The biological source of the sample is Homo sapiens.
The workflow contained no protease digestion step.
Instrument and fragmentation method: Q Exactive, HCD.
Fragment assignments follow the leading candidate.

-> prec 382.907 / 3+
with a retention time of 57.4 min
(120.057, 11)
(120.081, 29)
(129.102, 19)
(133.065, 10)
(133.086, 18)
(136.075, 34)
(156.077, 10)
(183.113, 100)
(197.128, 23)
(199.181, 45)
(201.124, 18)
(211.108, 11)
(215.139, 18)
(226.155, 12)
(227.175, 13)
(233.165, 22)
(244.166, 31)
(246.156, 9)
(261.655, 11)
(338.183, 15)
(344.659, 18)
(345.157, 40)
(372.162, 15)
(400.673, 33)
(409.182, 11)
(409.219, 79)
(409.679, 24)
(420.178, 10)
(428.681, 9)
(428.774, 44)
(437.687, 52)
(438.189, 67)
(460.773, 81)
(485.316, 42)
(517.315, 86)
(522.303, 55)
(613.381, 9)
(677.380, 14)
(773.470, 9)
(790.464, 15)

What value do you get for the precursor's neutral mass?
Using (m/z − 1.00728) × 3, the mass is 1145.699 Da.

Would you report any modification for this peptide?
Yes - oxidation on M7.

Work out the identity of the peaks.
120.081 -> Imm-F; 129.102 -> y1-H2O+; 199.181 -> a2+; 226.155 -> y2-H2O+; 227.175 -> b2+; 244.166 -> y2+; 428.774 -> y7-CH4SO++; 460.773 -> y7++; 485.316 -> y8-CH4SO++; 517.315 -> y8++; 773.470 -> y6+

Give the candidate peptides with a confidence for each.
ILFIRIM[Oxidation]PK - almost certain